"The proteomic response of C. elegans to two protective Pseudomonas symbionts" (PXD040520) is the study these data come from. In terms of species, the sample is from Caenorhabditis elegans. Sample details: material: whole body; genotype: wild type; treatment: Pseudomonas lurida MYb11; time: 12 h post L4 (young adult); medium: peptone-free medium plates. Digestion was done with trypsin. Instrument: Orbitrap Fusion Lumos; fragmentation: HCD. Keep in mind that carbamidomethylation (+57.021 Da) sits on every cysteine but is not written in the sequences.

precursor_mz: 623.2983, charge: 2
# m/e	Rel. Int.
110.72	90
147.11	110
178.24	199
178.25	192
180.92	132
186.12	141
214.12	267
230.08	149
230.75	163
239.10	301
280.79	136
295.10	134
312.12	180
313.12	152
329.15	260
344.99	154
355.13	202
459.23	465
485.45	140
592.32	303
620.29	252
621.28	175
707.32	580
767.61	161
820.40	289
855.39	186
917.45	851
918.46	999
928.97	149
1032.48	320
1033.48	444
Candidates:
#1 VNDPLSCNQAK (confidence 0.99)
Modified residues: only the fixed ones; Formula: C50H84N16O19S; Theoretical neutral mass: 1244.5819 Da; Bonds covered: 6 of 10; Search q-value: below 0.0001; Source protein: Transmembrane matrix receptor MUP-4 (mup-4, Q21281); Species: Caenorhabditis elegans; Neutral mass: 1244.582 Da; Stretches of unproven order: V1-N2, C7-A10
Peak assignments:
- 147.11: y(1)
- 186.12: a(2)
- 214.12: b(2)
- 230.08: internal ND
- 312.12: b(3)-17
- 329.15: b(3)
- 459.23: y(8)(2+)
- 620.29: y(5)
- 707.32: y(6)
- 820.40: y(7)
- 917.45: y(8)
- 1032.48: y(9)